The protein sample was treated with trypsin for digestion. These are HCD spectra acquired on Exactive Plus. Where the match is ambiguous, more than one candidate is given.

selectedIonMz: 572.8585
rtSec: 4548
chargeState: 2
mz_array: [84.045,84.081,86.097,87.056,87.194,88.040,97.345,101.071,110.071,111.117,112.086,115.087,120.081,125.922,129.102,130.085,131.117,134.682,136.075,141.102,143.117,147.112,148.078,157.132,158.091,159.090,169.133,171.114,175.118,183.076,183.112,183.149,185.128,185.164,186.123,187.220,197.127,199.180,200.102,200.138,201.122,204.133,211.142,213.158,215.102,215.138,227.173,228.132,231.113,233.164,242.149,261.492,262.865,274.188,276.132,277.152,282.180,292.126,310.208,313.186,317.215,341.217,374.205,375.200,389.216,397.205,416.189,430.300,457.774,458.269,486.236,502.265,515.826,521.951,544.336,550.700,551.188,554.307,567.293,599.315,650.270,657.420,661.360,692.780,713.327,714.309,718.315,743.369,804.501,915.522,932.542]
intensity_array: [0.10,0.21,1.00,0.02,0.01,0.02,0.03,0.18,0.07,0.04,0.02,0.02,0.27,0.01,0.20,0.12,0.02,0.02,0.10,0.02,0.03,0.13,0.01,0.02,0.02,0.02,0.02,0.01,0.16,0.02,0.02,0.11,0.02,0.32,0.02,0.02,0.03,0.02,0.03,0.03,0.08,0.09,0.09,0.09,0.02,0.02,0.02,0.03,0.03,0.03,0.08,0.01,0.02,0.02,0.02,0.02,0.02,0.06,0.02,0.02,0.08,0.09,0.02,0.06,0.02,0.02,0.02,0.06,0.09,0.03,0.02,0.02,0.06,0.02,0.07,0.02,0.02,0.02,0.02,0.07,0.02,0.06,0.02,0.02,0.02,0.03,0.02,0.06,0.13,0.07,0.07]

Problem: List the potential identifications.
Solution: VLQFLNLLGK
Match confidence: 0.99

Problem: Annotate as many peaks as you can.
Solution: 84.05 = immonium Q-NH3, 84.08 = immonium K-NH3, 86.10 = immonium L/I, 87.06 = immonium N, 101.07 = immonium Q, 120.08 = immonium F, 129.10 = y1-H2O, 130.09 = y1-NH3, 147.11 = y1, 185.16 = a2, 186.12 = y2-H2O, 199.18 = int(LL-CO), 200.14 = int(LN-CO), 204.13 = y2, 213.16 = b2, 227.17 = int(LL), 228.13 = int(LN), 242.15 = int(LQ), 276.13 = int(QF), 317.22 = y3, 341.22 = b3, 375.20 = int(FLN), 389.22 = int(LQF), 430.30 = y4, 458.27 = y8-NH3²⁺, 544.34 = y5, 657.42 = y6, 804.50 = y7, 915.52 = y8-NH3, 932.54 = y8